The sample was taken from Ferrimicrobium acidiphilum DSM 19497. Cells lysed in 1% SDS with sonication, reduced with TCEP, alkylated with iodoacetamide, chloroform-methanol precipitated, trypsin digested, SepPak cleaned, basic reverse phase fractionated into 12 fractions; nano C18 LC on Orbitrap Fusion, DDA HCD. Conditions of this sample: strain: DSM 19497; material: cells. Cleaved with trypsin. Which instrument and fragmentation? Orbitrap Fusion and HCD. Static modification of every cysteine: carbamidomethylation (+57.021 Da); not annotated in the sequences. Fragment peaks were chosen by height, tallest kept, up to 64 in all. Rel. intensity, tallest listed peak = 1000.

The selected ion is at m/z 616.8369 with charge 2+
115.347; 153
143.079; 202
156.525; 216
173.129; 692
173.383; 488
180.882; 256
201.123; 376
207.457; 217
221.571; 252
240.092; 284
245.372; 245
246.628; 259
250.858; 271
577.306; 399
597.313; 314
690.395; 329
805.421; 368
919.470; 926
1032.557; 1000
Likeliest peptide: TVLNDIMTVAR
Estimated probability: 99%
Mods: none
Elemental formula: C52H93N15O17S
Theoretical neutral mass: 1231.6595 Da
Precursor mass error: -0.2 ppm
Share of listed intensity explained: 56%
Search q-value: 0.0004
Protein: Glutathione-independent formaldehyde dehydrogenase (fdhA, A0A0D8FW21)
Residues: 289-299
Annotated peaks:
mz,ion
1032.56,y9
919.47,y8
173.13,a2
577.31,y5
201.12,b2
805.42,y7
690.40,y6